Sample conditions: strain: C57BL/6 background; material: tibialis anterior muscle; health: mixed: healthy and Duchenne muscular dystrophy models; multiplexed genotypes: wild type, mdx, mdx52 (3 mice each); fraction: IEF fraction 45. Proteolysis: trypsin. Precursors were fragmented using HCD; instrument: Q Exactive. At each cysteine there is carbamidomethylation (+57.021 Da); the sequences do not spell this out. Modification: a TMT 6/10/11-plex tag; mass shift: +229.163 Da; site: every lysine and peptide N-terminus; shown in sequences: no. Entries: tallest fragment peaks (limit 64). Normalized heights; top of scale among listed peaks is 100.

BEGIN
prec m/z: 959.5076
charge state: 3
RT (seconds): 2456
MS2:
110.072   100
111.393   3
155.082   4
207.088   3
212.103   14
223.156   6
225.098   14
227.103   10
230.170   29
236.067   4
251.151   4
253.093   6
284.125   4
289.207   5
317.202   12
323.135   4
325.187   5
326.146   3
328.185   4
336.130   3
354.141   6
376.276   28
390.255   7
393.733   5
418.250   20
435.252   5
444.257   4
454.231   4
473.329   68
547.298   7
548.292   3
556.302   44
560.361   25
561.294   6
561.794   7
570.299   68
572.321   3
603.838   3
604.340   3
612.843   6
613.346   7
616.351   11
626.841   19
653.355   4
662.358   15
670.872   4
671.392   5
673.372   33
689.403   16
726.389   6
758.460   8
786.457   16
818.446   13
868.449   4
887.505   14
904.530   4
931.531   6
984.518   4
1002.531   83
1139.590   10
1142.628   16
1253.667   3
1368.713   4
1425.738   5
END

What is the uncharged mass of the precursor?
Subtract 1.00728 from the m/z and multiply the result by 3: 2875.501 Da.

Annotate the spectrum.
m/z 110.072: imm. H
m/z 1002.531: b8
m/z 570.299: b9²⁺
m/z 473.329: y2
m/z 673.372: b5
m/z 230.170: intact tag
m/z 376.276: y1
m/z 560.361: y3
m/z 418.250: b2
m/z 626.841: b10²⁺
m/z 689.403: y4
m/z 786.457: b6
m/z 1142.628: y8
m/z 662.358: b11²⁺
m/z 887.505: b7
m/z 212.103: int(PN)
m/z 225.098: int(DH-CO)
m/z 818.446: y5
m/z 317.202: b1
m/z 616.351: b4
m/z 1139.590: b9
m/z 227.103: int(PE)
m/z 758.460: a6
m/z 390.255: a2
m/z 561.794: b9-H2O²⁺ isotope
m/z 354.141: int(TDH)
m/z 253.093: int(DH)
m/z 726.389: b12²⁺
m/z 931.531: y6
m/z 223.156: int(HI-CO)
m/z 561.294: b9-H2O²⁺
m/z 325.187: int(PNL)
m/z 1425.738: y11
m/z 671.392: y4-H2O
m/z 289.207: a1
m/z 284.125: int(GPE)
m/z 1368.713: y10
m/z 454.231: int(EPNL)
m/z 251.151: int(HI)
m/z 653.355: b11-H2O²⁺
m/z 984.518: b8-H2O
m/z 155.082: int(GP)
m/z 336.130: int(TDH-H2O)
m/z 1253.667: y9-H2O

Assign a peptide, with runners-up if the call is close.
STPTGITDHIAQGPEPNLEESPK - 99%

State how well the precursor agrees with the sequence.
The mass error is +1.4 ppm, as the calculated m/z is 959.5062.

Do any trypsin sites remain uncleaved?
Zero missed sites.